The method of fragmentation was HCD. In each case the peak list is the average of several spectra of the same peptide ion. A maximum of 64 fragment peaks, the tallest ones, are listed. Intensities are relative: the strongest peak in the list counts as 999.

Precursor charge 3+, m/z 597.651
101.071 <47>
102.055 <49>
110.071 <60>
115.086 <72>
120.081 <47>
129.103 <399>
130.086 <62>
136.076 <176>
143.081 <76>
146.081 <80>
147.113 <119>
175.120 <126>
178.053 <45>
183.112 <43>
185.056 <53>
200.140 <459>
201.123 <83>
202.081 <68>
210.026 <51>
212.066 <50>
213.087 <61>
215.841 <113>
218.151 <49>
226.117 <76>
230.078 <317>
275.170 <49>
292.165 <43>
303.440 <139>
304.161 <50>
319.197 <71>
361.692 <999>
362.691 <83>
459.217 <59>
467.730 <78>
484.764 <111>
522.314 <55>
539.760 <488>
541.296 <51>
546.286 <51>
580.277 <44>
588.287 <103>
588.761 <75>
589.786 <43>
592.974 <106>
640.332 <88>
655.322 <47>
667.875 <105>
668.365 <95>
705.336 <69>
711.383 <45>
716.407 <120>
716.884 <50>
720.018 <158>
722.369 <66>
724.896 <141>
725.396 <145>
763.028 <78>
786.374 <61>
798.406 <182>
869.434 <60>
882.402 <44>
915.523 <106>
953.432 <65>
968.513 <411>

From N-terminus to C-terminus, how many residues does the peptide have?
It has 17 residues.

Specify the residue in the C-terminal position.
K, that is, lysine.

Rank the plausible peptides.
1. DNINGAYKAQGVQLTAK [99%]

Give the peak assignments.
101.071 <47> Q immonium
102.055 <49> ?
110.071 <60> ?
115.086 <72> ?
120.081 <47> ?
129.103 <399> y1-H2O
130.086 <62> y1-NH3
136.076 <176> Y immonium
143.081 <76> ?
146.081 <80> ?
147.113 <119> y1
175.120 <126> ?
178.053 <45> ?
183.112 <43> ?
185.056 <53> ?
200.140 <459> y2-H2O
201.123 <83> y2-NH3
202.081 <68> a2
210.026 <51> ?
212.066 <50> b2-H2O
213.087 <61> ?
215.841 <113> ?
218.151 <49> y2
226.117 <76> ?
230.078 <317> b2
275.170 <49> ?
292.165 <43> ?
303.440 <139> ?
304.161 <50> ?
319.197 <71> y3
361.692 <999> ?
362.691 <83> ?
459.217 <59> ?
467.730 <78> ?
484.764 <111> ?
522.314 <55> y10++
539.760 <488> ?
541.296 <51> ?
546.286 <51> ?
580.277 <44> ?
588.287 <103> ?
588.761 <75> ?
589.786 <43> ?
592.974 <106> ?
640.332 <88> ?
655.322 <47> ?
667.875 <105> y13++
668.365 <95> y13++ isotope
705.336 <69> ?
711.383 <45> ?
716.407 <120> ?
716.884 <50> ?
720.018 <158> ?
722.369 <66> ?
724.896 <141> y14++
725.396 <145> y14++ isotope
763.028 <78> ?
786.374 <61> ?
798.406 <182> ?
869.434 <60> ?
882.402 <44> ?
915.523 <106> y9
953.432 <65> ?
968.513 <411> ?